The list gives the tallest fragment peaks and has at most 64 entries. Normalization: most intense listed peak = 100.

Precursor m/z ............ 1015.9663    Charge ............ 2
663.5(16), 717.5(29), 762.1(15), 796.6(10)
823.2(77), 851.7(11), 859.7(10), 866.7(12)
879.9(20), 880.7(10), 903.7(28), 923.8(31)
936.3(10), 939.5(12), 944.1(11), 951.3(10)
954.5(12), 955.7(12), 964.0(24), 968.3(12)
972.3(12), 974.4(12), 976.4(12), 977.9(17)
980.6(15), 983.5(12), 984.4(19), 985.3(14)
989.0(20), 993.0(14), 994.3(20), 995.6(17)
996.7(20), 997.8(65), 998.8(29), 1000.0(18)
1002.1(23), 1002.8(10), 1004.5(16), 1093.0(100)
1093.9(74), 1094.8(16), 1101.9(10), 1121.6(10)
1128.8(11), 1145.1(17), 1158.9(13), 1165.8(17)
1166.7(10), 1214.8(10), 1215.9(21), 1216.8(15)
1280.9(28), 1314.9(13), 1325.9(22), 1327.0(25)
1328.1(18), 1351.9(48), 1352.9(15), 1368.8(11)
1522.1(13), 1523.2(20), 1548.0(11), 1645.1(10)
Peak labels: 663.5 is b8-NH3; 717.5 is y7; 823.2 is y15++; 851.7 is y16++; 866.7 is b10; 903.7 is y8; 923.8 is y18++; 980.6 is y19++; 995.6 is b11-H2O; 996.7 is b11-NH3; 1128.8 is b12; 1165.8 is y10; 1166.7 is y10 iso1; 1280.9 is y11; 1314.9 is b13; 1351.9 is y12; 1352.9 is y12 iso1; 1548.0 is y14; 1645.1 is y15
Interpretation: ANSGGPPVADFDWGTGETPR 99%
Error: +2.5 ppm
Bonds covered: 10 of 19
Measured neutral mass: 2029.918 Da
Stretches of unproven order: S3-G4, P7-V8, F11-D12, G14-R20

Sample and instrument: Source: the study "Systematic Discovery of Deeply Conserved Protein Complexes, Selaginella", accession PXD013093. Derived from Selaginella moellendorffii. Enzyme: trypsin. The peptides were measured on Orbitrap Fusion Lumos. The fragment scans are low resolution (about ±0.5 m/z).